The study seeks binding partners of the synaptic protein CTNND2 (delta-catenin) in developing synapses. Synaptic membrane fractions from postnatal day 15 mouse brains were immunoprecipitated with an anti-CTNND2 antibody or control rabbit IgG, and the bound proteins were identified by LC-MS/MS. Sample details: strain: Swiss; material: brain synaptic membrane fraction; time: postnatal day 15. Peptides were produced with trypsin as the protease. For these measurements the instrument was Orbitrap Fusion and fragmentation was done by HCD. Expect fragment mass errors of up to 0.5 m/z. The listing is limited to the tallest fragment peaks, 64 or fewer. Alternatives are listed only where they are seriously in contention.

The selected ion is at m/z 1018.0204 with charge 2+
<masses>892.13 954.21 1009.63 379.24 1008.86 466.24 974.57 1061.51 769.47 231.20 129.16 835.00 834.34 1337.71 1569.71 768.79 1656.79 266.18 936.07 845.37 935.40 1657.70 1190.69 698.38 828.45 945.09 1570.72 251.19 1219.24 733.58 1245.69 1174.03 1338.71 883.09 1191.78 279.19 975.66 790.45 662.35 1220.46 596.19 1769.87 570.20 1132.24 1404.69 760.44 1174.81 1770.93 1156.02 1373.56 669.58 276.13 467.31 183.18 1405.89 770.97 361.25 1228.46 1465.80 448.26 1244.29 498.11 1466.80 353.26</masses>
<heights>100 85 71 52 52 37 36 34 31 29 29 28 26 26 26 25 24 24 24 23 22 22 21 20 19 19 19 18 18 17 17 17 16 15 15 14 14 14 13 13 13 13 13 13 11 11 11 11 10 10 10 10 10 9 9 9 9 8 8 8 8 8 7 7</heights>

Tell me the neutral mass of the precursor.
Evaluating 2 × (m/z − 1.00728) gives 2034.026 Da.

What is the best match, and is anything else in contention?
#1 KHISPVQALSEFKAMDSF - 99%

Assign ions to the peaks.
266.18 [b2+] | 361.25 [b3-H2O+] | 379.24 [b3+] | 448.26 [b4-H2O+] | 466.24 [b4+] | 467.31 [b4+ isotope] | 570.20 [y5+] | 662.35 [b6+] | 669.58 [b12++] | 698.38 [y6+] | 733.58 [b13++] | 790.45 [b7+] | 828.45 [y7-NH3+] | 845.37 [y7+] | 892.13 [b16++] | 945.09 [y17-H2O++] | 954.21 [y17++] | 974.57 [b9+] | 975.66 [b9+ isotope] | 1008.86 [p-H2O++] | 1061.51 [y9+] | 1190.69 [b11+] | 1191.78 [b11+ isotope] | 1228.46 [y11-NH3+] | 1245.69 [y11+] | 1337.71 [b12+] | 1338.71 [b12+ isotope] | 1373.56 [y12+] | 1465.80 [b13+] | 1466.80 [b13+ isotope] | 1569.71 [y14+] | 1570.72 [y14+ isotope] | 1656.79 [y15+] | 1657.70 [y15+ isotope] | 1769.87 [y16+] | 1770.93 [y16+ isotope]

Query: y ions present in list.
y5, y6, y7, y9, y11, y12, y14, y15, y16 and y17.